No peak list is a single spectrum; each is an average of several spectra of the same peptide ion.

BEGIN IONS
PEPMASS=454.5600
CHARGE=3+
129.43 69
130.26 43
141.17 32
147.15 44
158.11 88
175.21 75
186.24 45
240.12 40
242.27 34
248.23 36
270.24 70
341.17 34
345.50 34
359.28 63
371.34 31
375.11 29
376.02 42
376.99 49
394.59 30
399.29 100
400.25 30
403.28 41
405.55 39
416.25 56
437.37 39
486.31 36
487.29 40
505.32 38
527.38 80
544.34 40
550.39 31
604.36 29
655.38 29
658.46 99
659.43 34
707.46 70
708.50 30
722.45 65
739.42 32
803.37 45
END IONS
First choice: RIEQQSDEQTK
Probability correct: 0.99
Other candidates: n/a
Elemental formula: C54H92N18O23
Monoisotopic mass: 1360.6583 Da
Intensity explained: 31%
Ions assigned: y1 147.15; y2 248.23; y4 505.32; y6 707.46; b2 270.24; b3 399.29; b4 527.38; b5 655.38; a2 242.27; a3 371.34; b3 13C 400.25; y6 13C 708.50

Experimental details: The sample is from Zea mays. These are HCD spectra. Fragments were measured at unit resolution, so match them within 0.5 m/z.